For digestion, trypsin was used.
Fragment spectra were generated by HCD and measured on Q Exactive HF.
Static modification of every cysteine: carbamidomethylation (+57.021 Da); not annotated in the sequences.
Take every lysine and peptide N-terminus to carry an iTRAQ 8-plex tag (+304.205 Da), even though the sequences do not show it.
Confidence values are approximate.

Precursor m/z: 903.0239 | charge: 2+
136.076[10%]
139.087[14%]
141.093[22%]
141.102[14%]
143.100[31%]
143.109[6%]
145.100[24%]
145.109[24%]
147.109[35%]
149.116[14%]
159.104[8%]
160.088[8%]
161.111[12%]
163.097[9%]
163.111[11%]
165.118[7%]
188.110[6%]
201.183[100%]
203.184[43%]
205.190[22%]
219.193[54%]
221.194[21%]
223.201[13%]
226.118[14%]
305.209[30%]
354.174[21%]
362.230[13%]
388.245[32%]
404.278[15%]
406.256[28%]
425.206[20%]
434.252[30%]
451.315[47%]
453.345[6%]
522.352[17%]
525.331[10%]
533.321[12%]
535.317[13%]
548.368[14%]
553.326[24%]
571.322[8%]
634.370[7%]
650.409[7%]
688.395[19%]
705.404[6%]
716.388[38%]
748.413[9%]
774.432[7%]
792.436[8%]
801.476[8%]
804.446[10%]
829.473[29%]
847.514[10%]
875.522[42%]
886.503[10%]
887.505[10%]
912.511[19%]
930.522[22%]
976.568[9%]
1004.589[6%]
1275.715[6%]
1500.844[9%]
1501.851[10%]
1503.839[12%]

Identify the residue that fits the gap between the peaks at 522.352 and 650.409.
Gap 128.057: glutamine (Q), residue mass 128.059.

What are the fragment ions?
451.315 [y1 +K] | 522.352 [y2 +A] | 650.409 [y3 +Q] | 875.522 [y5 +PQ] | 976.568 [y6 +T] | 406.256 [b1 +T] | 553.326 [b2 +F] | 716.388 [b3 +Y] | 829.473 [b4 +L] | 930.522 [b5 +T] | 535.317 [b2-18] | 912.511 [b5-18] | 525.331 [a2] | 688.395 [a3] | 801.476 [a4] | 354.174 [internal PQQ] | 136.076 [immonium Y] | 305.209 [intact tag]

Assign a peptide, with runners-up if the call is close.
1. TFYLTPQQAK, probability 99%

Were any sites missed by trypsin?
The peptide contains none.

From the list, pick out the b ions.
b1, b2, b3, b4 and b5.

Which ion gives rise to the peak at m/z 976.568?
The annotation at m/z 976.568 is y6, which stands for the last 6 residues (TPQQAK), charge 1+.